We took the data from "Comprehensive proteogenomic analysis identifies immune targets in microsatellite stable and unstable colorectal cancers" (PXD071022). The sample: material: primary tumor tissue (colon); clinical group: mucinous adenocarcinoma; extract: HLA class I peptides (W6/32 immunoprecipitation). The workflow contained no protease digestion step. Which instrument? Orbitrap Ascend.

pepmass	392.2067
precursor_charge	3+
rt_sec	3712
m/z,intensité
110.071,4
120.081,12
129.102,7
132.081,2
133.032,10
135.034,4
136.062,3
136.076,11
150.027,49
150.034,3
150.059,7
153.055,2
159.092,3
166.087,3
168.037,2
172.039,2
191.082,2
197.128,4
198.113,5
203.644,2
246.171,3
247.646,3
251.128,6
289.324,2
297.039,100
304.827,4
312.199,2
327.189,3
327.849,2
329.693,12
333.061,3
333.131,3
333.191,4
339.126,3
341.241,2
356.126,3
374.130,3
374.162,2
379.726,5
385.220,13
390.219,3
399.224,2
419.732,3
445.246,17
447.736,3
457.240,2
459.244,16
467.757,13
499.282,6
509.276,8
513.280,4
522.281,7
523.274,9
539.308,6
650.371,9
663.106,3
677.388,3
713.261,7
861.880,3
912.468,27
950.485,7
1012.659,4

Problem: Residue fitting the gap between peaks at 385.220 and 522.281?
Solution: The distance between the peaks is 137.061, which fits the residue mass of histidine (H), 137.059.

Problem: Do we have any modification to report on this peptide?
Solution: Nope.

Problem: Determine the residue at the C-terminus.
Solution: Methionine, symbol M.

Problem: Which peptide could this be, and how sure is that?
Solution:
* RLDHKFDLM	confident

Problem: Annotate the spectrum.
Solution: 110.071 [Imm-H], 120.081 [Imm-F], 150.059 [y1], 385.220 [b3], 390.219 [b6-18^2], 399.224 [b6^2], 447.736 [b7-18^2], 513.280 [b8^2], 522.281 [b4], 650.371 [b5], 912.468 [b7]

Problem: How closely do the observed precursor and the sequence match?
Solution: From the calculated m/z, 392.2061, an error of +1.5 ppm follows.

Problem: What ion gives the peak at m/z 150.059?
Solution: m/z 150.059 is due to y1, that is, the last residue (M), charge 1+.

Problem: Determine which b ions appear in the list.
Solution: b3, b4, b5, b6, b7 and b8.

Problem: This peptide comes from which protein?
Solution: Tubulin alpha chain-like 3 (TUBAL3, A6NHL2), residues 397 to 405; the same sequence is also encoded elsewhere (other genes: 6).